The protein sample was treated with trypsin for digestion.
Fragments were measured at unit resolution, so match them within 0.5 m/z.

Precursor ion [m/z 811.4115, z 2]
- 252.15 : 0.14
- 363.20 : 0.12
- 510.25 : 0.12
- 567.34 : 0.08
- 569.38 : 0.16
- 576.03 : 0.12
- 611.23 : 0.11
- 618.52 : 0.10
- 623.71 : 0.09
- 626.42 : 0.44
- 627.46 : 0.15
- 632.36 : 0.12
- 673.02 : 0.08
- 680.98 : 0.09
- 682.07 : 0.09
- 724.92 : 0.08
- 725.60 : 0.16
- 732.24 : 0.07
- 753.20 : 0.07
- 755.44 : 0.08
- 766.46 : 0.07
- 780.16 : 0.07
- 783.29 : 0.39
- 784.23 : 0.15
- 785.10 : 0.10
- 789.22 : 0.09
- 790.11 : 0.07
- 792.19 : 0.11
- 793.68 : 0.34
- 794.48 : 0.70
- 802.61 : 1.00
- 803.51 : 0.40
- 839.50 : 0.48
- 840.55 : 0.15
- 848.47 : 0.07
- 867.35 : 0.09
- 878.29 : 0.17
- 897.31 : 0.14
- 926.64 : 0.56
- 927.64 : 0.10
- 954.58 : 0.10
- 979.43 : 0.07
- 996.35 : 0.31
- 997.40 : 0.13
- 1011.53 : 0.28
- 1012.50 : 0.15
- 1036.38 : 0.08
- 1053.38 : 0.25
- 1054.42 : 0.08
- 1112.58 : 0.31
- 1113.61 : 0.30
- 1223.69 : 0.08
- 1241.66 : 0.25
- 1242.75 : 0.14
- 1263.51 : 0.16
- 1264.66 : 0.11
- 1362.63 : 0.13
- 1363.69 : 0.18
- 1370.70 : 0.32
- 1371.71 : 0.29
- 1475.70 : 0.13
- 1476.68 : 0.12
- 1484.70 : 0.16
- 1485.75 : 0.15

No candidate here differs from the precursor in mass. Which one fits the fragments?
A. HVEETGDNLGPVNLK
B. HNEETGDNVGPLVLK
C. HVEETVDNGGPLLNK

HNEETGDNVGPLVLK, choice B. b and y ion matches: 5 for A, 24 for B and 4 for C.

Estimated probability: 99%
Fragment ions:
802.61	parent-H2O 2+
839.50	y8
626.42	y6
783.29	b7
1370.70	y13
1112.58	y11
996.35	b9
1371.71	y13 13C
1011.53	y10
1053.38	b10
1241.66	y12
1484.70	y14
725.60	y7
1263.51	b12
569.38	y5
840.55	y8 13C
784.23	b7 13C
1485.75	y14 13C
1012.50	y10 13C
627.46	y6 13C
1242.75	y12 13C
252.15	b2
897.31	b8
1362.63	b13
997.40	b9 13C
1475.70	b14
1476.68	b14 13C
363.20	b3-H2O or y7 2+
510.25	b4
632.36	b12 2+
1264.66	b12 13C
611.23	b5
954.58	y9
1036.38	b10-NH3
1054.42	b10 13C
1223.69	y12-H2O
979.43	b9-NH3